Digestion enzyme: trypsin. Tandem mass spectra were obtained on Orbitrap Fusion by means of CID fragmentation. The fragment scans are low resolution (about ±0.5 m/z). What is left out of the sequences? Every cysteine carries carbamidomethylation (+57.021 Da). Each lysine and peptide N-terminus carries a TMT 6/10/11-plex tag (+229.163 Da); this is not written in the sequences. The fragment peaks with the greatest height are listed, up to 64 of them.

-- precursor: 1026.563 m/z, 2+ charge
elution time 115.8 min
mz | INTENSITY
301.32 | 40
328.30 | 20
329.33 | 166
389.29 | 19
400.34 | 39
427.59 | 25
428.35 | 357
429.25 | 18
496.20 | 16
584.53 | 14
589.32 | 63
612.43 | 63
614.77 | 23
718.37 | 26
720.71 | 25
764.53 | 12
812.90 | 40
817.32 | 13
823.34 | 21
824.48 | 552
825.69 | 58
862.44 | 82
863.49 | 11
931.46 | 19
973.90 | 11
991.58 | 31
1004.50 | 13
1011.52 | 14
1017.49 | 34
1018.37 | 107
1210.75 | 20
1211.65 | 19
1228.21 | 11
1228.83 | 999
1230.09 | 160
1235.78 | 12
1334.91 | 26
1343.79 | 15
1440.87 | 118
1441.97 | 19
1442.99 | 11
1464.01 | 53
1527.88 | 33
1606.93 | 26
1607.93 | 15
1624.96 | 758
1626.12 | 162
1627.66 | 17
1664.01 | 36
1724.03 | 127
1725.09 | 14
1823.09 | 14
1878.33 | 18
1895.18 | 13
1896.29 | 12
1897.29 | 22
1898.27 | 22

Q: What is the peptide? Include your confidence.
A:
1. VVPSPDPISNVEAETIR (0.99)

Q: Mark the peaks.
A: 301.32 a1, 329.33 b1, 400.34 a2, 428.35 b2, 429.25 b2 M+1, 589.32 y5, 612.43 b4, 614.77 y11^2, 718.37 y6, 812.90 y15^2, 824.48 b6, 862.44 y16^2, 1228.83 y11, 1235.78 b10, 1334.91 b11, 1440.87 y13, 1441.97 y13 M+1, 1464.01 b12, 1527.88 y14, 1606.93 y15-H2O, 1624.96 y15, 1626.12 y15 M+1, 1664.01 b14, 1724.03 y16, 1725.09 y16 M+1

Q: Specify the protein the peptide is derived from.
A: Carbamate kinase (PAPYR_6208, A0ABQ8UFR7), residues 168 to 184.